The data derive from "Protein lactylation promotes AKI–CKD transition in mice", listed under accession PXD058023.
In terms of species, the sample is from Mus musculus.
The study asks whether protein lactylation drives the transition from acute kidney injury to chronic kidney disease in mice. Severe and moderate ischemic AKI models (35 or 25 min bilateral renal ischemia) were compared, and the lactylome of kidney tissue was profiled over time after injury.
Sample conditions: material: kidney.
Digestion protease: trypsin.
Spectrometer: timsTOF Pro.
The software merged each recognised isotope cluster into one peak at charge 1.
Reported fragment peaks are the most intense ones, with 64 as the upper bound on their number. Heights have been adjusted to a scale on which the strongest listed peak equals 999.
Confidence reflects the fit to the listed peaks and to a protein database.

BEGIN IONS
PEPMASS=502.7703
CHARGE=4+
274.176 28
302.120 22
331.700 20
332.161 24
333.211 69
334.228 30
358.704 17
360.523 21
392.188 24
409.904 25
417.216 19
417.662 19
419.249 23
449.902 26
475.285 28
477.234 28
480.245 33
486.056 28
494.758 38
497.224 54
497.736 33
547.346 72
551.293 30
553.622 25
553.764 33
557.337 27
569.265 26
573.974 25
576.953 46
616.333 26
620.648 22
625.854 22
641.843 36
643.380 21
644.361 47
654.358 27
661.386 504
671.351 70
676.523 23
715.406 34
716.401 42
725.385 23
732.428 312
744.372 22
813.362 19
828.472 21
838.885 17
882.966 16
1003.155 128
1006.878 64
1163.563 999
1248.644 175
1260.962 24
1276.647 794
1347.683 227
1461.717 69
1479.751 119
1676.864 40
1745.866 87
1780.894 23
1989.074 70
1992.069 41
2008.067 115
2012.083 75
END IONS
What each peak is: 333.211: y3 | 547.346: y4 | 274.176: y4^2 | 661.386: y5 | 732.428: y6 | 497.224: b8^2 | 553.764: b9^2 | 1163.563: b10 | 1276.647: b11 | 1347.683: b12 | 449.902: b12^3 | 1461.717: b13 | 643.380: y5-H2O | 644.361: y5-NH3 | 715.406: y6-NH3 | 828.472: y7-NH3 | 813.362: b7-NH3 | 1745.866: b15-NH3 | 1248.644: a11 | 2008.067: prec
Assignment: HQAQIDHYLGLANK[+86.0368]SVK, 35%; other, 65%